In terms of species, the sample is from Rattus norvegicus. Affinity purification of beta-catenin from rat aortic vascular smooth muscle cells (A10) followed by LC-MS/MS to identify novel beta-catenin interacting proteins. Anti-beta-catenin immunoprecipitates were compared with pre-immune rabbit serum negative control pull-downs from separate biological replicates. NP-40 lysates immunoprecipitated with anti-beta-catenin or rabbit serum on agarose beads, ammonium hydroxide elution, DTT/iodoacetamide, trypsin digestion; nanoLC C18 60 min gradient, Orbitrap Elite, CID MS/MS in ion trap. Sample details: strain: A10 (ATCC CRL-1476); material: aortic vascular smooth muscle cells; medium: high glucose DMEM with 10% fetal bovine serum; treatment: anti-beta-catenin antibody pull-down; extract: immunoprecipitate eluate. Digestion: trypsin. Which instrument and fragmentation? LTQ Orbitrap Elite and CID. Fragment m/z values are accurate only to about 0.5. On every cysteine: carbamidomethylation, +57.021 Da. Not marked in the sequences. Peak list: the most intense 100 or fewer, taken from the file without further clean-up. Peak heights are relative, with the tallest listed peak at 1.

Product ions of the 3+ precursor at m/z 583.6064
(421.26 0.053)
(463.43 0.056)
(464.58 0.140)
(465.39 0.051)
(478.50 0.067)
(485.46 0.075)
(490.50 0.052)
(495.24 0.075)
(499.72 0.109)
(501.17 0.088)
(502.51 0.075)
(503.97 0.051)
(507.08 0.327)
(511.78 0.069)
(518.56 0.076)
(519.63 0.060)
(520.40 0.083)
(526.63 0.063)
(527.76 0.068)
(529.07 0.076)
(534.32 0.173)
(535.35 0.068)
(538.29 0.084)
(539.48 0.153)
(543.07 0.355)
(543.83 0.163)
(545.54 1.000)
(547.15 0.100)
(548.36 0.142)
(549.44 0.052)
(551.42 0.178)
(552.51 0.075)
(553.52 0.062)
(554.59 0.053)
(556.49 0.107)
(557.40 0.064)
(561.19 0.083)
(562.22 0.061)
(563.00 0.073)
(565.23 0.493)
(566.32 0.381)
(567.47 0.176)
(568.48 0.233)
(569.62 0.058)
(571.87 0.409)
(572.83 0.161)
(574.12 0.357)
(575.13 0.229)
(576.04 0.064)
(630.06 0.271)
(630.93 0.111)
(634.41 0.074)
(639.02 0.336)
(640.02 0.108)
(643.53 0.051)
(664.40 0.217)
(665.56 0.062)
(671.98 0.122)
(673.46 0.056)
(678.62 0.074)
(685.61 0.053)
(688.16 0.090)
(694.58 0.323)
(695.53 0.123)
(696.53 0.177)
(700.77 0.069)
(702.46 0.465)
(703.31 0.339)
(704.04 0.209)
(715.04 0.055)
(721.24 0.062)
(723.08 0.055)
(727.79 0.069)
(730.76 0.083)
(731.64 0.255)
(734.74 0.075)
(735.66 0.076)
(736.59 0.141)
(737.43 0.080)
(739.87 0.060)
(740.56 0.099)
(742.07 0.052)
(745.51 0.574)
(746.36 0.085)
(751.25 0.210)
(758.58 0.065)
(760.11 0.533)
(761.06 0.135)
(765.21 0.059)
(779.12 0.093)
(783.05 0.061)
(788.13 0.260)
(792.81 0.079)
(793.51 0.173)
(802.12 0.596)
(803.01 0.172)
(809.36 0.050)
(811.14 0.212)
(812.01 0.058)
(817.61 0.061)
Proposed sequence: DDLEGFQLEISGFLK with a calcium ion in place of two protons (+37.947 Da) (unlocalised) (confidence 40%); alternatively other (confidence 60%)
Observed mass: 1747.797 Da
Marked peaks: 551.42 y5, 664.40 y6 +I, 793.51 y7 +E, 760.11 y13^2, 671.98 b12^2, 745.51 b13^2 +F, 802.12 b14^2 +L, 552.51 y5 M+1, 665.56 y6 M+1